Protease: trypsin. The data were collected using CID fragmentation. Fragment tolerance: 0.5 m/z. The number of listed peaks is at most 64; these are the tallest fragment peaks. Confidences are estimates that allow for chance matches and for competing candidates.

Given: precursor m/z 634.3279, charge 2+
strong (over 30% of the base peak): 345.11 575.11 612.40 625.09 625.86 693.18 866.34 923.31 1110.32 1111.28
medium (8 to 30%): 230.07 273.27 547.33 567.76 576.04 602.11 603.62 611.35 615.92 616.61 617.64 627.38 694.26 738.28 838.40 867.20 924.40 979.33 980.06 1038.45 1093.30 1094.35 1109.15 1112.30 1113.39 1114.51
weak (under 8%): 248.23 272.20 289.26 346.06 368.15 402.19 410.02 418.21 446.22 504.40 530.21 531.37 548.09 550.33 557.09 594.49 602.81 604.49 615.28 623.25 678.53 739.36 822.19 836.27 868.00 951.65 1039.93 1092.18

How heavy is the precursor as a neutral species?
M = (m/z − 1.00728) × 2 = 1266.641 Da.

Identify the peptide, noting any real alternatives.
#1 (tmt)-DTEYQLNR | 0.99

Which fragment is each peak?
- b1, 345.11
- y3, 402.19
- a2, 418.21
- b2, 446.22
- y4, 530.21
- b3-H2O, 557.09
- b3, 575.11
- b3 13C, 576.04
- p-H2O 2+, 625.09
- y5, 693.18
- y5 13C, 694.26
- b4, 738.28
- b4 13C, 739.36
- y6, 822.19
- b5, 866.34
- b5 13C, 867.20
- y7, 923.31
- y7 13C, 924.40
- b6, 979.33
- b7, 1093.30
- b7 13C, 1094.35

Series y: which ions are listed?
y3, y4, y5, y6 and y7.

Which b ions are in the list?
b1, b2, b3, b4, b5, b6 and b7.